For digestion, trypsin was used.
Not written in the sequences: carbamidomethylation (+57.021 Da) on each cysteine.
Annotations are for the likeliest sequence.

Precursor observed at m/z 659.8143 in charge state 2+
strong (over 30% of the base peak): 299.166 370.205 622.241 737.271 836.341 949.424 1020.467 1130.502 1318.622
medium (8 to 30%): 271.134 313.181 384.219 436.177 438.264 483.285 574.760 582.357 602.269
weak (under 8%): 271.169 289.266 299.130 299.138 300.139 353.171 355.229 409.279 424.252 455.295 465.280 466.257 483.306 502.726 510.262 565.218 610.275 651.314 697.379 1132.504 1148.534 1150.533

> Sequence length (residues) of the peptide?
12 residues long.

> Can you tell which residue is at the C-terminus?
Lysine, written K.

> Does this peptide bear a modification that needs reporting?
Nope.

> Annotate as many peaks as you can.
[(271.169, "a3"), (299.166, "b3"), (370.205, "b4"), (384.219, "internal-AQAI"), (436.177, "y3"), (455.295, "a5"), (465.280, "b5-H2O"), (466.257, "b5-NH3"), (483.285, "b5"), (565.218, "y4"), (574.760, "y10++"), (582.357, "b6"), (610.275, "y11++"), (622.241, "y5"), (651.314, "p-NH3++"), (697.379, "b7"), (737.271, "y6"), (836.341, "y7"), (949.424, "y8"), (1020.467, "y9"), (1130.502, "y10-H2O"), (1148.534, "y10"), (1318.622, "p")]

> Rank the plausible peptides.
VAQAIVDGECEK (high)